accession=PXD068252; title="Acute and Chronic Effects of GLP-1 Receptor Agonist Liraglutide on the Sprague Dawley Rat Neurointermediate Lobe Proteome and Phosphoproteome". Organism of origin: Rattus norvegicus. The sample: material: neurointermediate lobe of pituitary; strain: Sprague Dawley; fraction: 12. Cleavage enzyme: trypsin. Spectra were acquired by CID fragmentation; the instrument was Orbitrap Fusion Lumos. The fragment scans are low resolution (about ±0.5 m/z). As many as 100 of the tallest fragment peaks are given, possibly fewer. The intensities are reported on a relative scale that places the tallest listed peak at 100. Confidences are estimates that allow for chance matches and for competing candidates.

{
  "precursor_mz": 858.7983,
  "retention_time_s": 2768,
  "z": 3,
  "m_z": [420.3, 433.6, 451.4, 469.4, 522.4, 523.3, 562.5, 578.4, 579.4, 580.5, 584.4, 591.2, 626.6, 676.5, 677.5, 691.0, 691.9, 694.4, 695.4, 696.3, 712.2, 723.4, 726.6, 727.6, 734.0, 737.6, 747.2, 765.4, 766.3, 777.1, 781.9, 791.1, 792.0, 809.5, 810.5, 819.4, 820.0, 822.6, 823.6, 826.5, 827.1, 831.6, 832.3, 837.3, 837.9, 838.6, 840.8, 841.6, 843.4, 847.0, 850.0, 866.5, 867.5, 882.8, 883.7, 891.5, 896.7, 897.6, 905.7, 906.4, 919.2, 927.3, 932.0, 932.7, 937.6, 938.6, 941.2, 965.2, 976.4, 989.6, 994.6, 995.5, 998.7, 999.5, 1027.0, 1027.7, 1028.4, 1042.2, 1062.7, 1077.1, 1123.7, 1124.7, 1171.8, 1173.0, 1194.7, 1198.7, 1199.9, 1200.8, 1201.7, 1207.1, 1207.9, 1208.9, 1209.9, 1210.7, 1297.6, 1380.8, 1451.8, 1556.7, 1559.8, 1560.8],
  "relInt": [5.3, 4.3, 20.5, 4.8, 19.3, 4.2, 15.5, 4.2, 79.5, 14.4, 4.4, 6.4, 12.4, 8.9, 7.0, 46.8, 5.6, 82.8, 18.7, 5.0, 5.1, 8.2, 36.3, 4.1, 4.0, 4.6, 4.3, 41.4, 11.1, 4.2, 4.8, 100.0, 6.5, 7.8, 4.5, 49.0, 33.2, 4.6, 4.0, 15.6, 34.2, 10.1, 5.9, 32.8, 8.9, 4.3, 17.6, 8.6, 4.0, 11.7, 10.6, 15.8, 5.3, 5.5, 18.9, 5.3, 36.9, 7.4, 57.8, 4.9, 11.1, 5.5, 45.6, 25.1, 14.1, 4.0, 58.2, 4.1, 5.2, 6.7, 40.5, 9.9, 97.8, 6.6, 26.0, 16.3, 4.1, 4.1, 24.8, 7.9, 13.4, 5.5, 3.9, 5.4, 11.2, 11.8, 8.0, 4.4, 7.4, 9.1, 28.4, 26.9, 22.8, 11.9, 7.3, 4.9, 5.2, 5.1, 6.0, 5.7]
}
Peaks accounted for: 451.4: y1; 522.4: y2; 579.4: y3; 694.4: y4; 765.4: y5; 866.5: y6; 994.6: y8; 1194.7: y10; 737.6: b1; 626.6: b7++; 1380.8: b8; 691.0: b8++; 905.7: b13++; 941.2: b14++; 998.7: b15++; 1027.0: b16++; 1062.7: b17++; 676.5: y4-H2O; 896.7: b13-H2O++; 932.0: b14-H2O++; 989.6: b15-H2O++; 838.6: a2; 562.5: y9++ or b5++; 726.6: y13++ or b9++; 791.1: y14++ or b10++; 819.4: y15++ or b11++; 937.6: y7 or b3; 1123.7: y9 or b5; 523.3: y2 13C; 580.5: y3 13C; 695.4: y4 13C; 766.3: y5 13C; 867.5: y6 13C; 995.5: y8 13C
Peptide: [TMTpro]-K[TMTpro]EAGEGAEAEGATADGAK[TMTpro], 99%
Mods: a TMTpro tag on the N-terminus, a TMTpro tag on K1 and a TMTpro tag on K18
Monoisotopic mass: 2573.3755 Da
Species: Rattus norvegicus
Measured neutral mass: 2573.373 Da
Residues whose order the peaks leave open: E2-A7, A9-E10, G11-A12